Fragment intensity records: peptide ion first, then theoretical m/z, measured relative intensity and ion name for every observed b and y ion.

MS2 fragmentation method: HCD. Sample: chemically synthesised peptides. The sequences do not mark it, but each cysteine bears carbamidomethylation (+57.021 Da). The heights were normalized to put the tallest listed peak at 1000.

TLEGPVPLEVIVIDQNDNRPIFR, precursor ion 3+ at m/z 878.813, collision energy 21
175.119;4 y1
215.139;772 b2
344.182;318 b3
401.203;194 b4
401.738;17 y6++
498.256;7 b5
532.324;4 y4
580.302;34 y9++
597.324;129 b6
637.815;12 y10++
694.357;12 y11++
743.892;13 y12++
800.434;36 y13++
849.968;39 y14++
914.489;52 y15++
971.031;21 y16++
1019.558;1000 y17++
1035.572;4 b10
1069.092;31 y18++
1117.618;567 y19++
1146.129;858 y20++
1159.597;10 y9
1210.650;819 y21++

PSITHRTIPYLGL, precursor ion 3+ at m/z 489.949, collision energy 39
132.102;1000 y1
185.092;342 b2
189.123;883 y2
298.176;65 b3
302.207;27 y3
346.696;171 b6++
397.219;627 b7++
399.224;36 b4
453.761;780 b8++
466.782;16 y8++
502.288;358 b9++
536.283;24 b5
562.324;7 y5
583.819;71 b10++
692.384;64 b6
793.432;145 b7
906.516;316 b8
1166.632;89 b10

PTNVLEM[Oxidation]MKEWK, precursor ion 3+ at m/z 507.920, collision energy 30
147.113;872 y1
199.108;567 b2
313.151;365 b3
333.192;834 y2
412.219;716 b4
434.706;234 y6++
462.235;133 y3
499.228;142 y7++
525.303;152 b5
555.770;302 y8++
590.330;275 y4
605.304;104 y9++
654.346;281 b6
662.325;578 y10++
712.849;1000 y11++
868.406;284 y6
997.448;328 y7
1110.532;448 y8

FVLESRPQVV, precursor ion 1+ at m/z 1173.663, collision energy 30
247.144;131 b2
360.228;86 b3
442.266;456 y4
685.399;1000 y6
732.404;847 b6
957.515;71 b8
1056.584;265 b9